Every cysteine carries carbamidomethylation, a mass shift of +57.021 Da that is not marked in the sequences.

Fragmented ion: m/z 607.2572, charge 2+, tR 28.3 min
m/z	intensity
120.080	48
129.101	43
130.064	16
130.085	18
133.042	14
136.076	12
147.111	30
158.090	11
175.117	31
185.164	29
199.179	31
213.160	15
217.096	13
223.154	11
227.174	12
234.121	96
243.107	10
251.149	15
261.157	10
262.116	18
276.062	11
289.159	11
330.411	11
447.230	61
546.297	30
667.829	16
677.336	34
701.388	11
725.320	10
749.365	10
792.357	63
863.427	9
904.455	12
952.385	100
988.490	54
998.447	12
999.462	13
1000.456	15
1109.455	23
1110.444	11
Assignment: NFCDMVGTNR
Probability: 99%
Modified residues: only the fixed ones
Matched intensity: 53%
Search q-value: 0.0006
Observed mass: 1212.500 Da
Order not shown by the fragments: N1-F2, G7-T8
Fragment ions: imm(F) 120.080, imm(C(cam)) 133.042, y1-NH3 158.090, y1 175.117, a2 234.121, b2 262.116, int(CD) 276.062, y2 289.159, y4 447.230, y5 546.297, y6 677.336, y7 792.357, y8 952.385

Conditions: Digestion: trypsin. Precursors were fragmented using HCD; instrument: Orbitrap Exploris 480.